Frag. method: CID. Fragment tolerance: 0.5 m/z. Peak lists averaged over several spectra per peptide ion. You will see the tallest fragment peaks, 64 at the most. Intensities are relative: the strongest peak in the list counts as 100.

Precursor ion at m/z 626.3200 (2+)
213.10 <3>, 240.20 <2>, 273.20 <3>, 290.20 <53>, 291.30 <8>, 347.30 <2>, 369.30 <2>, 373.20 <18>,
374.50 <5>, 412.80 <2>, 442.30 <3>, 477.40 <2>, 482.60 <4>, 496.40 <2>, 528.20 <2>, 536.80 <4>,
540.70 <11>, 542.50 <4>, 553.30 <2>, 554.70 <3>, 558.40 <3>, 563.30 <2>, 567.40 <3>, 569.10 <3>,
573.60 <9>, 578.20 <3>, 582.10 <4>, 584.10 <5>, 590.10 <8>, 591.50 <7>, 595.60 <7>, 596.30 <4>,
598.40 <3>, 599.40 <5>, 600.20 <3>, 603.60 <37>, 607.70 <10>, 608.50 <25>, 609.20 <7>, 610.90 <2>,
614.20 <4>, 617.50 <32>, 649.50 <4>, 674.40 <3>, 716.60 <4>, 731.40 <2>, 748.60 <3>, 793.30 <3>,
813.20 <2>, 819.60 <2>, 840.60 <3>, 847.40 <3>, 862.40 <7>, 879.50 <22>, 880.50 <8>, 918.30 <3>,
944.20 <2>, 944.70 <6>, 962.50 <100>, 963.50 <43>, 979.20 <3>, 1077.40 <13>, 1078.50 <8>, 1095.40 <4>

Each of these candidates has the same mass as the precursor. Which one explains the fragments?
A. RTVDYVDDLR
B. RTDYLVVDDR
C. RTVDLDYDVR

B
Matched b and y ions stand at 4 for A, 12 for B and 2 for C.

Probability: 0.99
Explained peaks: b(2)-H2O 240.20; y(2)-NH3 273.20; y(2) 290.20; b(3) 373.20; prec-H2O 2+ 617.50; b(5) 649.50; b(6)-NH3 731.40; y(7) 879.50; y(7) 13C 880.50; b(8) 962.50; b(8) 13C 963.50